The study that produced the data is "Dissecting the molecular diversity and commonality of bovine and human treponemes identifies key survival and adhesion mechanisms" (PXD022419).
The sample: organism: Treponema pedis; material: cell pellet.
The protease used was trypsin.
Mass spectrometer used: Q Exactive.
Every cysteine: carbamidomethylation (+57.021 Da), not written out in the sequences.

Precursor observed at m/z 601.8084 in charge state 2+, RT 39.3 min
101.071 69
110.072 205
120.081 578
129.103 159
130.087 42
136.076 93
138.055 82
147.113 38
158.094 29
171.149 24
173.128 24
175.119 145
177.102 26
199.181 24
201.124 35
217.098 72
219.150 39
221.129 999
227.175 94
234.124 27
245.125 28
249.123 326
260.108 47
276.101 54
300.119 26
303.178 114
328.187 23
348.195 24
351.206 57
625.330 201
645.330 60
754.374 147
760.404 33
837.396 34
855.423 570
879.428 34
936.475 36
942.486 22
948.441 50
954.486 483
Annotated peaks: y1 = 175.12 | y5 = 625.33 | y6 = 754.37 | y7 = 855.42 | y8 = 954.49 | b2 = 249.12 | b3 = 348.20 | y1-NH3 = 158.09 | y2-NH3 = 245.13 | y8-H2O = 936.48 | a2 = 221.13 | internal VT-CO = 173.13 | internal VT = 201.12 | immonium F = 120.08 | immonium Y = 136.08
Best hit: TFVTESYISR
How sure: confident, 99%
Other candidates: -
Mass error: +3.6 ppm | Bond coverage: 5 of 9 | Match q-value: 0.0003 | Residues whose order the peaks leave open: T1-F2, S6-S9